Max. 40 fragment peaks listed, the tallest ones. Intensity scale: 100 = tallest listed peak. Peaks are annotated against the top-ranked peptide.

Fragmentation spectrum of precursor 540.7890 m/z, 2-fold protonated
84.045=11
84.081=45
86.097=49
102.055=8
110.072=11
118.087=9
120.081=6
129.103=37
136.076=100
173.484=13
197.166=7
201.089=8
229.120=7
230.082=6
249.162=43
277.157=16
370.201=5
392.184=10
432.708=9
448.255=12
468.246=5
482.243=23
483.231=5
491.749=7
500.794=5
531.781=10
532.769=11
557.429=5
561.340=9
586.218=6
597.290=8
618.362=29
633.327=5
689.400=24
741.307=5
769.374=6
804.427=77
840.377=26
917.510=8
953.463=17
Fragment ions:
mz,ion
448.255,y4
561.340,y5 +L
618.362,y6 +G
689.400,y7 +A
804.427,y8 +D
917.510,y9 +L
277.157,b2 +YL
392.184,b3 +D
633.327,b6 +AGL
102.055,y1-H2O
249.162,a2
229.120,int. LD
86.097,Imm-L/I
136.076,Imm-Y
ID: YLDAGLARTT (confidence 99%)
Molecular formula: C47H77N13O16
Calculated monoisotopic mass: 1079.5611 Da
Error: +2.1 ppm
Matched intensity: 57%
Taxon: Homo sapiens
Precursor neutral mass: 1079.563 Da
Order not fixed by the main ion series: A7-T10

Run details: The sample was prepared from Homo sapiens. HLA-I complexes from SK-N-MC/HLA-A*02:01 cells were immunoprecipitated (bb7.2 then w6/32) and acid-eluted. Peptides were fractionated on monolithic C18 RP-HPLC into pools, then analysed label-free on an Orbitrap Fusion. Recorded for this sample: run type: fraction series; strain: SK-N-MC expressing HLA-A*02:01; material: cells; health: Ewing sarcoma; treatment: interferon gamma; dose: 100 IU/mL; time: 24 h; extract: HLA class I peptides (bb7.2 immunoprecipitation); fraction: 4. Measurement was carried out with no protease digestion. Precursors were fragmented using HCD; instrument: Orbitrap Fusion.